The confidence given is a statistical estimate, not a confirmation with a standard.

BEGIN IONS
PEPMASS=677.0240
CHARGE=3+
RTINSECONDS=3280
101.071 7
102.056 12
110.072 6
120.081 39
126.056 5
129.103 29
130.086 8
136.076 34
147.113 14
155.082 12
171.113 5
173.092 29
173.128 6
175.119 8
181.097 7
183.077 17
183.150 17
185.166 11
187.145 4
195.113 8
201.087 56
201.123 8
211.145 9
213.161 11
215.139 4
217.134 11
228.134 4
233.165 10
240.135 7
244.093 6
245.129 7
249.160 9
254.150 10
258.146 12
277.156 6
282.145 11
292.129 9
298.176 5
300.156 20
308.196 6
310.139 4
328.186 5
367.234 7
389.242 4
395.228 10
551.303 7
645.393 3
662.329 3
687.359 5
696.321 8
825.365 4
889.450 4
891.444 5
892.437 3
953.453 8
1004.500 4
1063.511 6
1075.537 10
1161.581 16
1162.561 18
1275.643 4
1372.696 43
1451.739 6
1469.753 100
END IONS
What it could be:
1) EAVLFPPLSADDEKQLEK, firm, 99%
Modifications: none; Formula: C91H145N21O31; Theoretical neutral mass: 2028.0415 Da; Cleavages seen: 11 of 17; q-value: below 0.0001; Observed mass: 2028.050 Da
Assignments: 147.113 -> y1 +K, 389.242 -> y3 +LE, 645.393 -> y5 +KQ, 1004.500 -> y8 +DDE, 1075.537 -> y9 +A, 1162.561 -> y10 +S, 1275.643 -> y11 +L, 1372.696 -> y12 +P, 1469.753 -> y13 +P, 201.087 -> b2 +EA, 300.156 -> b3 +V, 129.103 -> y1-H2O, 130.086 -> y1-NH3, 258.146 -> y2-H2O, 1451.739 -> y13-H2O, 183.077 -> b2-H2O, 282.145 -> b3-H2O, 395.228 -> b4-H2O, 102.056 -> a1, 173.092 -> a2, 171.113 -> internal-AV, 173.128 -> internal-LS-CO, 183.150 -> internal-PL-CO, 185.166 -> internal-VL-CO, 195.113 -> internal-PP, 201.123 -> internal-LS, 211.145 -> internal-PL, 213.161 -> internal-VL, 217.134 -> internal-FP-CO, 245.129 -> internal-FP, 298.176 -> internal-PLS, 308.196 -> internal-PPL, 101.071 -> Imm-Q, 120.081 -> Imm-F

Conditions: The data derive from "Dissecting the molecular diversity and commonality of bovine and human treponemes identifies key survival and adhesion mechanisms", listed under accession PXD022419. Conditions of this sample: material: cell pellet. The sample was digested using trypsin. Measurements were performed with Q Exactive as the instrument.